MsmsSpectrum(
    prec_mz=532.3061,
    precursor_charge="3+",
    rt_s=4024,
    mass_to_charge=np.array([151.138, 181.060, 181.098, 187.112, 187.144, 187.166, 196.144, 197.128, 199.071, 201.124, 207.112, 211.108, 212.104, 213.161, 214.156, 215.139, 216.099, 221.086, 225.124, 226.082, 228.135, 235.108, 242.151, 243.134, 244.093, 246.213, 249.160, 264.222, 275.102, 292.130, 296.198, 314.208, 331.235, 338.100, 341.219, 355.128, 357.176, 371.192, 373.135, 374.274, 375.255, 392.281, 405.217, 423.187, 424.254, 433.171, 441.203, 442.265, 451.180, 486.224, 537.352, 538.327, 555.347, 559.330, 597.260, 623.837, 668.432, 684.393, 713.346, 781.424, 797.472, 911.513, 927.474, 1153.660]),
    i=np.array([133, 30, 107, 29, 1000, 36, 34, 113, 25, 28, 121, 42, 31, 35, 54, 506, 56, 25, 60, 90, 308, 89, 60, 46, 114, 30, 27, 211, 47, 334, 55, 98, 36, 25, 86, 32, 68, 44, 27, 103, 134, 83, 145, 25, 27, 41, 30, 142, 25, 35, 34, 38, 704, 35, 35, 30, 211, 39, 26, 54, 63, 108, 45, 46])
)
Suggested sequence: TIVQLENEIYQIK[+4.0251], probability 0.99
Mods: a SILAC label on K13; Share of listed intensity explained: 81%; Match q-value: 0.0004; Source protein: Pre-mRNA-splicing factor SPF27 (BCAS2, O75934); Order not shown by the fragments: T1-I2, I9-Y10
Labelled peaks: 151.138 (y1) | 264.222 (y2) | 392.281 (y3) | 668.432 (y5) | 797.472 (y6) | 911.513 (y7) | 215.139 (b2) | 314.208 (b3) | 442.265 (b4) | 555.347 (b5) | 684.393 (b6) | 927.474 (b8) | 246.213 (y2-H2O) | 375.255 (y3-NH3) | 197.128 (b2-H2O) | 296.198 (b3-H2O) | 424.254 (b4-H2O) | 538.327 (b5-NH3) | 187.144 (a2) | 213.161 (int. IV) | 214.156 (int. QL-CO) | 216.099 (int. EN-CO) | 225.124 (int. LE-H2O) | 226.082 (int. EN-H2O) | 228.135 (int. VQ) | 242.151 (int. QL) | 243.134 (int. LE) | 244.093 (int. EN) | 292.130 (int. YQ) | 341.219 (int. IVQ) | 355.128 (int. ENE-H2O) | 357.176 (int. LEN) | 371.192 (int. QLE) | 373.135 (int. ENE) | 405.217 (int. IYQ)

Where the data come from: The material is from Homo sapiens. Recorded for this sample: strain: HAP1; material: cells; dose: 5 µM; time: 4 hours; extract: diGly (ubiquitin remnant) peptide enrichment. For digestion, trypsin was used. Fragmentation: HCD; instrument: Q Exactive Plus.